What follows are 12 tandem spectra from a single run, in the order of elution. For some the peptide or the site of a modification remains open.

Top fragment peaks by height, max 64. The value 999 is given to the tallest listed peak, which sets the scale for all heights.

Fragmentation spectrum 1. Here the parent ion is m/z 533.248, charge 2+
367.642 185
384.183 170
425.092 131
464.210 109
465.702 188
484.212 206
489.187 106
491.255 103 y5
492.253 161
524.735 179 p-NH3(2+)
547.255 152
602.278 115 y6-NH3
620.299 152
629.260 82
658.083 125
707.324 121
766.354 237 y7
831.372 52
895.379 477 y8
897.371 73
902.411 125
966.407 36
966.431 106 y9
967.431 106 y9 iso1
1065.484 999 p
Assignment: VAEM(ox)QTGEGK
Probability: 90%
Theoretical neutral mass: 1064.4808 Da
Backbone bonds with an ion: 4 of 9
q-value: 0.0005
Source protein: Protein translocase subunit SecA (secA, A0A1M5JL05)
Protein positions: 189-198
Protein's organism: Flavobacterium johnsoniae
Observed mass: 1064.481 Da
Order not fixed by the main ion series: M4-Q5, T6-K10

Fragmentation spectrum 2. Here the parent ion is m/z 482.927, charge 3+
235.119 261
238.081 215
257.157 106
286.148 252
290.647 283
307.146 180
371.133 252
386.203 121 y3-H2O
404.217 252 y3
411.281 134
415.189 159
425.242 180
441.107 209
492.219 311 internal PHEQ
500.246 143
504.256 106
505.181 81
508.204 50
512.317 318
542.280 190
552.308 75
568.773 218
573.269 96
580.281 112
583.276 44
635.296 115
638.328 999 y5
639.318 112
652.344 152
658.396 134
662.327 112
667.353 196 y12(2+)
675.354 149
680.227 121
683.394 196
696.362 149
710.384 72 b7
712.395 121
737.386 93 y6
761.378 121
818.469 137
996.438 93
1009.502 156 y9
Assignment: IPLNGQSVPHEQK
Probability: 90%
Theoretical neutral mass: 1445.7627 Da
Backbone bonds with an ion: 5 of 12
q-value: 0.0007
Source protein: Small ribosomal subunit protein uS5 (rpsE, A0A1J7BX65)
Protein positions: 80-92
Protein's organism: Flavobacterium johnsoniae
Observed mass: 1445.759 Da
Order not fixed by the main ion series: P2-N4, G5-S7, P9-H10, E11-K13

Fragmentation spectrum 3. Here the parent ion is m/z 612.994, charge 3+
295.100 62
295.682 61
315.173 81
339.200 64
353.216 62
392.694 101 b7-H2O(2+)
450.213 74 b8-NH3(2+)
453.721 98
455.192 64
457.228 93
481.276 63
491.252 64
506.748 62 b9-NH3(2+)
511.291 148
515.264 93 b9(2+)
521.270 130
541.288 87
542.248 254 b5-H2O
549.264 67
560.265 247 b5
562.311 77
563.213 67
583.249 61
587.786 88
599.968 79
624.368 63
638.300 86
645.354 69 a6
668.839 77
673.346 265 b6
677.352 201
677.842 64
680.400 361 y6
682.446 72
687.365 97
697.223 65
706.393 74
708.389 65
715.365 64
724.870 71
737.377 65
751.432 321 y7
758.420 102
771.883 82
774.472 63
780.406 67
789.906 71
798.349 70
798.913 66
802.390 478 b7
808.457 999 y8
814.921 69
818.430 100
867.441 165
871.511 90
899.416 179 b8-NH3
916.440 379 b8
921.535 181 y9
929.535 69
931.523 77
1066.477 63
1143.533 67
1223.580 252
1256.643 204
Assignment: SNKTEIENIGAGIYSLK
Probability: 90%
Theoretical neutral mass: 1835.9629 Da
Backbone bonds with an ion: 7 of 16
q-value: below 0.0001
Source protein: Tetratricopeptide repeat protein (SAMN05444388_109159, A0A1M5S7X6)
Protein positions: 546-562
Protein's organism: Flavobacterium johnsoniae
Observed mass: 1835.960 Da
Order not fixed by the main ion series: S1-E5, G12-K17

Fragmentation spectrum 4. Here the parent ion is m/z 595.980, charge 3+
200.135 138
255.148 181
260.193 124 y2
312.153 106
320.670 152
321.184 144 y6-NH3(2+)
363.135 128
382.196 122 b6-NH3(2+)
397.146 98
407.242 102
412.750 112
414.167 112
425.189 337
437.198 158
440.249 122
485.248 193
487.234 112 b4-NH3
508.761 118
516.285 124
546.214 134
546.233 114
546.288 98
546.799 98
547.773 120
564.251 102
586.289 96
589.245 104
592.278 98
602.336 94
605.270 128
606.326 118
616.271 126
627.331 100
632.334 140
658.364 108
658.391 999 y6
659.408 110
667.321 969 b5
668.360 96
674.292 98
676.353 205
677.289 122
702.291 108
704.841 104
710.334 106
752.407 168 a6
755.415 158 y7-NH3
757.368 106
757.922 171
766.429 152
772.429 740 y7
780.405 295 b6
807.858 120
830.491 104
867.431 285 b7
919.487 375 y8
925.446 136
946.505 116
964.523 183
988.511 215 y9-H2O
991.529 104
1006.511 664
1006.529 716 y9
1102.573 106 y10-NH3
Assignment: NKNFYISFNANNVLK
Probability: 45%
Other candidates: NKNFYLSFNANNVLK (prob. 45%)
I/L variants: identical fragment masses.
Observed mass: 1784.918 Da

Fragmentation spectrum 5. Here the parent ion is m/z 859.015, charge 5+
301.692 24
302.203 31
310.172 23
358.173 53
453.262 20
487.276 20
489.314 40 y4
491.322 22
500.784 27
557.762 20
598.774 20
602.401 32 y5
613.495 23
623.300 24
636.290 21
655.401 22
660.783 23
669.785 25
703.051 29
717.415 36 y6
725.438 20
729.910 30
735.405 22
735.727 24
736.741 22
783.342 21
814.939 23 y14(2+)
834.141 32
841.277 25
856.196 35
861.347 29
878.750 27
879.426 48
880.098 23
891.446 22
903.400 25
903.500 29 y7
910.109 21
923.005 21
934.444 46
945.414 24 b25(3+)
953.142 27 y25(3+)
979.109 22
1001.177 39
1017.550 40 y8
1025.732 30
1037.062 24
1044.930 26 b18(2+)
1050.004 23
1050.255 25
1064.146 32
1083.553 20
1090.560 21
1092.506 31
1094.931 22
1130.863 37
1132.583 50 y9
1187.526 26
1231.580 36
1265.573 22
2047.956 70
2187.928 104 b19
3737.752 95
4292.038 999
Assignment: VVNDKPDFEC(cam)MVEGHTDDVPYKSNGVILDNWDLSVKR
Probability: 90%
Theoretical neutral mass: 4290.0362 Da
Backbone bonds with an ion: 11 of 36
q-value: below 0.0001
Source protein: Chemotaxis protein MotB (SAMN05444388_11065, A0A1M5SNU0)
Protein positions: 172-208
Protein's organism: Flavobacterium johnsoniae
Observed mass: 4290.039 Da
Order not fixed by the main ion series: V1-V12, E13-D18, P20-S23, N24-G25, V26-L28, S34-R37

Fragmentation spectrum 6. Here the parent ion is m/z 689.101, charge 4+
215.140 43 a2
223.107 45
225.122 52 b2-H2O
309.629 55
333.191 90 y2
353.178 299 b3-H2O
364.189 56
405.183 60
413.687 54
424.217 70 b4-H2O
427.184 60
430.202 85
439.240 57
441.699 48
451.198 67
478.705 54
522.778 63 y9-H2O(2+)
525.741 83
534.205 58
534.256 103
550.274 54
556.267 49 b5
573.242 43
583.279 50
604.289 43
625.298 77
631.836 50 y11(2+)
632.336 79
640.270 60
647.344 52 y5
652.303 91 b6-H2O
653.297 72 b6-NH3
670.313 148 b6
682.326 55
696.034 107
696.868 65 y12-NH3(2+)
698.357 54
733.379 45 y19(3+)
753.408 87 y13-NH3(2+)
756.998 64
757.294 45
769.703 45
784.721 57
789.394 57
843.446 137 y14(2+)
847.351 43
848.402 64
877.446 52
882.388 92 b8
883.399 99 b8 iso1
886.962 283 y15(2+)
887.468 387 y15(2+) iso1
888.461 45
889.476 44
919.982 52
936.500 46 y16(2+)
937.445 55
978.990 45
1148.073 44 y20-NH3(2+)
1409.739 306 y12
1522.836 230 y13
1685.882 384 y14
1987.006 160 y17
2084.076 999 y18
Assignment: ELQANNPDVSYLFLSADKTADKWK
Probability: 90%
Theoretical neutral mass: 2752.3708 Da
Backbone bonds with an ion: 11 of 23
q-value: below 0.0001
Source protein: Thiol-disulfide isomerase or thioredoxin (SAMN05444388_10472, A0A1M5M7E5)
Protein positions: 76-99
Protein's organism: Flavobacterium johnsoniae
Observed mass: 2752.375 Da
Order not fixed by the main ion series: E1-N5, L14-T19, A20-K22, W23-K24

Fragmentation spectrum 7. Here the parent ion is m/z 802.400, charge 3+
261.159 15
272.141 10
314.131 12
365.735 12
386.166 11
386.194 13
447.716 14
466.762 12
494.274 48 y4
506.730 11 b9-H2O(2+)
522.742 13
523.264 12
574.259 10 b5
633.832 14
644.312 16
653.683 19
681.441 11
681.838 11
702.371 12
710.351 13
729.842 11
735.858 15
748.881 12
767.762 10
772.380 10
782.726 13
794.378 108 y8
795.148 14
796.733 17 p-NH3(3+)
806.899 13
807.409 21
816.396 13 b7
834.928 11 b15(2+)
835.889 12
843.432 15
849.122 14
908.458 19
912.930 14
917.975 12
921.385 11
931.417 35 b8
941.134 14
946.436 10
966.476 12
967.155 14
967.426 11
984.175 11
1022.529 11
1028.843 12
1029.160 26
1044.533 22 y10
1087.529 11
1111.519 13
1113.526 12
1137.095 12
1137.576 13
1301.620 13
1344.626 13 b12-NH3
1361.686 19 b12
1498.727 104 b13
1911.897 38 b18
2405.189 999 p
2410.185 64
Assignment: RNSTDLEDVFLAHIGGADTFAR
Probability: 90%
Theoretical neutral mass: 2404.1771 Da
Backbone bonds with an ion: 8 of 21
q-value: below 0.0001
Source protein: Xylose isomerase (xylA, A0A1J7CRB4)
Protein positions: 349-370
Protein's organism: Flavobacterium johnsoniae
Observed mass: 2404.178 Da
Order not fixed by the main ion series: R1-D5, L6-E7, V9-A12, G16-D18, T19-R22

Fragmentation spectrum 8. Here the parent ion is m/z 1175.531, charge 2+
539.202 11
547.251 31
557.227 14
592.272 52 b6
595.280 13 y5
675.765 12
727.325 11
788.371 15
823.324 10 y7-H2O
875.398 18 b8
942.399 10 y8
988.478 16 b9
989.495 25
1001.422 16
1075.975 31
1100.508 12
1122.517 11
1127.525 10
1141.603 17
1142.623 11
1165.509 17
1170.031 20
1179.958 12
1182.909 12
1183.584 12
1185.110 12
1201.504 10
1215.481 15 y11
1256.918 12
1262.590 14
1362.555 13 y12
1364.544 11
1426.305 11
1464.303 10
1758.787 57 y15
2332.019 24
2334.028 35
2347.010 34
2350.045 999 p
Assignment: SIYGGNPWLFESGTDMYAEGR
Probability: 90%
Theoretical neutral mass: 2349.0372 Da
Backbone bonds with an ion: 6 of 20
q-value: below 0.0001
Source protein: Starch-binding associating with outer membrane (SAMN05444388_1079, A0A1M5QF66)
Protein positions: 49-69
Protein's organism: Flavobacterium johnsoniae
Observed mass: 2349.047 Da
Order not fixed by the main ion series: S1-N6, P7-W8, E11-G13, T14-M16, Y17-R21

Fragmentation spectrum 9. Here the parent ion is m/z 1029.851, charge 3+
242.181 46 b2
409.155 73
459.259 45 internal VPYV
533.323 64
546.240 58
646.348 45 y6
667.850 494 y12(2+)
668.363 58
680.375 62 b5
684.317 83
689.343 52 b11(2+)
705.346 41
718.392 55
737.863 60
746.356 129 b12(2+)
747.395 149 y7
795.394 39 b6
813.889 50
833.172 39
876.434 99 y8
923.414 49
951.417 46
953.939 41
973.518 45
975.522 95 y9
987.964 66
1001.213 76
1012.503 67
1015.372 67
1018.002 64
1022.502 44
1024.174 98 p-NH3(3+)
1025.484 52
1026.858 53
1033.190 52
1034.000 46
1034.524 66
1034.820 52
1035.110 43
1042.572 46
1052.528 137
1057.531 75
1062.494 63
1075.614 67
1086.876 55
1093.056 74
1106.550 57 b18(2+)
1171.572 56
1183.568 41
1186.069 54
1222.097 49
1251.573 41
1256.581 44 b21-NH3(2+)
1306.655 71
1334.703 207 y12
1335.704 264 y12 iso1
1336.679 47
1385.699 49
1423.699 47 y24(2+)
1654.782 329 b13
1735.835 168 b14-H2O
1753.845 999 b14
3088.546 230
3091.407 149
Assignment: KLQYFDPELNENYVPYVVETSVGLDR
Probability: 90%
Theoretical neutral mass: 3086.5237 Da
Backbone bonds with an ion: 11 of 25
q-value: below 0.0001
Source protein: Glycine--tRNA ligase (glyQS, A0A1M5RV21)
Protein positions: 354-379
Protein's organism: Flavobacterium johnsoniae
Observed mass: 3086.531 Da
Order not fixed by the main ion series: K1-L2, Q3-F5, P7-E11, P15-V17, S21-R26

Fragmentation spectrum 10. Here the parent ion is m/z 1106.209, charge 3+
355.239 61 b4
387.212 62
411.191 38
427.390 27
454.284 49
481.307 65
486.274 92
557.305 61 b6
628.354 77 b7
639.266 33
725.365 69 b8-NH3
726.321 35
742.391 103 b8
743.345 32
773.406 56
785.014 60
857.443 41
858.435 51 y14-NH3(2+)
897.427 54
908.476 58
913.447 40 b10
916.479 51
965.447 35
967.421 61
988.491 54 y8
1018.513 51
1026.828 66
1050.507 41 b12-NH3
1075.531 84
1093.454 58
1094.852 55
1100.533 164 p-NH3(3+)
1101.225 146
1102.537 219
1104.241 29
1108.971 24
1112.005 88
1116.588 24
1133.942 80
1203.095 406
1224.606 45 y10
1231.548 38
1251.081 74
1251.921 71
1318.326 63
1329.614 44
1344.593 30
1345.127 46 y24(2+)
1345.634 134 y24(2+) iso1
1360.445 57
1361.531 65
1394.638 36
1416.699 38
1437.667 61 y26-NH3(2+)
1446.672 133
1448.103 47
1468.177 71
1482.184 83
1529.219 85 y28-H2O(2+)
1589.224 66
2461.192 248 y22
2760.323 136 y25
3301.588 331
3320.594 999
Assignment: AGILAMANNGPGTNSSQFFITHVDTPWLDNK
Probability: 90%
Theoretical neutral mass: 3315.5983 Da
Backbone bonds with an ion: 8 of 30
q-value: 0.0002
Observed mass: 3315.605 Da
Order not fixed by the main ion series: A1-L4, A5-M6, P11-T21, H22-V23, D24-K31

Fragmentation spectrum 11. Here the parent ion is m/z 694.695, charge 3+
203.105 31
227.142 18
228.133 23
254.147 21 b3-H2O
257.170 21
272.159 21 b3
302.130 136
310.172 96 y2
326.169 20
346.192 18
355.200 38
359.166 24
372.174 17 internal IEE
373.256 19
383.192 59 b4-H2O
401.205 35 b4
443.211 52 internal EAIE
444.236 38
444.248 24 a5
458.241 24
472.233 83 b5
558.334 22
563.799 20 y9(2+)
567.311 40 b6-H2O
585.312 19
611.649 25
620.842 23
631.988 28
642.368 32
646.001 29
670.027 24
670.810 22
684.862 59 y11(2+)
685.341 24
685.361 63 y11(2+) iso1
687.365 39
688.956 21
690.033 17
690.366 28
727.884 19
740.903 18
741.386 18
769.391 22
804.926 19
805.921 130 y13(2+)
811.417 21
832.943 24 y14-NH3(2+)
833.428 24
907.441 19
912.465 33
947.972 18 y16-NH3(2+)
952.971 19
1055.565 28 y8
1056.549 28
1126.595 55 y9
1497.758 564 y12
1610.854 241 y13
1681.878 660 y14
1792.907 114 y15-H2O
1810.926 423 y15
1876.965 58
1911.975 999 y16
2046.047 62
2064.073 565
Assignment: GLTEAIEEIAALREEFYK
Probability: 99%
Theoretical neutral mass: 2081.0681 Da
Backbone bonds with an ion: 9 of 17
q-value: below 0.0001
Source protein: succinate dehydrogenase (SAMN05444388_109143, A0A1M5S6G5)
Protein positions: 550-567
Protein's organism: Flavobacterium johnsoniae
Observed mass: 2081.063 Da
Order not fixed by the main ion series: G1-L2, E8-I9, A11-F16, Y17-K18

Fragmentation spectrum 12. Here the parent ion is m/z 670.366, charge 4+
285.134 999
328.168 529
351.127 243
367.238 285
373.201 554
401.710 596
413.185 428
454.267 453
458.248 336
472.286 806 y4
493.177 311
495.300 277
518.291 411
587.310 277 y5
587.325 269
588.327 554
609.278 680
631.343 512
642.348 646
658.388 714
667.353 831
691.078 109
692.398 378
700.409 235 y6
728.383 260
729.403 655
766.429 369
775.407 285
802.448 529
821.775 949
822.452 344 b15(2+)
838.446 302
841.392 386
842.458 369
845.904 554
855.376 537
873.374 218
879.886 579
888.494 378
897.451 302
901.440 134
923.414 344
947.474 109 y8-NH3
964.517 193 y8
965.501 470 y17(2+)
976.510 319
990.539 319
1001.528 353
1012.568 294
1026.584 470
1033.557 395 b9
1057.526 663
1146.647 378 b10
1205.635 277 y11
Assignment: AKTPLHTFHIPVMGLAYTIDSPIR
Probability: 90%
Theoretical neutral mass: 2677.4414 Da
Backbone bonds with an ion: 9 of 23
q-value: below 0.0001
Source protein: Uncharacterized protein (SAMN05444388_11124, A0A1M5T826)
Protein positions: 2-25
Protein's organism: Flavobacterium johnsoniae
Observed mass: 2677.435 Da
Order not fixed by the main ion series: A1-T7, F8-H9, P11-M13, G14-L15, Y17-T18, S21-R24

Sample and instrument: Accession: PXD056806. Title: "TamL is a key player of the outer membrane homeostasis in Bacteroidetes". Species: Flavobacterium johnsoniae. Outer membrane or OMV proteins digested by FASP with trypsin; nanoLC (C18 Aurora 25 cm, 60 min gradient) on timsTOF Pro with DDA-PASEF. Experimental condition: medium: CYE medium. Digestion enzyme: trypsin. MS/MS acquired on timsTOF Pro.